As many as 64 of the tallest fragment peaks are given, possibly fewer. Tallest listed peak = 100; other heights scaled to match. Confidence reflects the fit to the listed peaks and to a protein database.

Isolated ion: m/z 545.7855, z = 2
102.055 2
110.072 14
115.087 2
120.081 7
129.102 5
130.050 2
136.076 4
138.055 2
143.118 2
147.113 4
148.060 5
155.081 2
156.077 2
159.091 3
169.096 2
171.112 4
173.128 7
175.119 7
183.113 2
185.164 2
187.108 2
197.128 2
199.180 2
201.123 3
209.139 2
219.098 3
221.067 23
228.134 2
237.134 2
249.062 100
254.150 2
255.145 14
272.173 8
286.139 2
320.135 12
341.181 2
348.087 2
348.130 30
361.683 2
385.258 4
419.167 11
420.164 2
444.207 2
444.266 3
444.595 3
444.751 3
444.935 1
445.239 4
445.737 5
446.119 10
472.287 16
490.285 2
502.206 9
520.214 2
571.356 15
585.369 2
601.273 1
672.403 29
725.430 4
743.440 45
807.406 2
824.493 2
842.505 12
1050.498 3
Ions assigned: y1 175.119, y2 272.173, y3 385.258, y5 672.403, y7++ 445.737, b2 201.123, y2-NH3 255.145, b2-H2O 183.113, b3-H2O 254.150, a2 173.128, W immonium 159.091
ID: LSAM(ox)TWLPR
Assignment confidence: secure, 99%
Lower-ranked matches: -
Chemical formula: C49H79N13O13S
Calculated monoisotopic mass: 1089.5641 Da
Matched intensity: 17%
Residues whose order the peaks leave open: L1-S2, A3-M4, T5-W6

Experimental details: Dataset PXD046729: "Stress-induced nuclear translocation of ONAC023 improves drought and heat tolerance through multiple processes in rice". The sample material stems from Oryza sativa. Seedlings crosslinked with EGS and formaldehyde, proteins extracted and immunoprecipitated with anti-FLAG magnetic beads, eluted, briefly run on SDS-PAGE, in-gel trypsin digestion; LC-MS/MS on Orbitrap Velos Pro. Instrument used: LTQ Orbitrap Velos.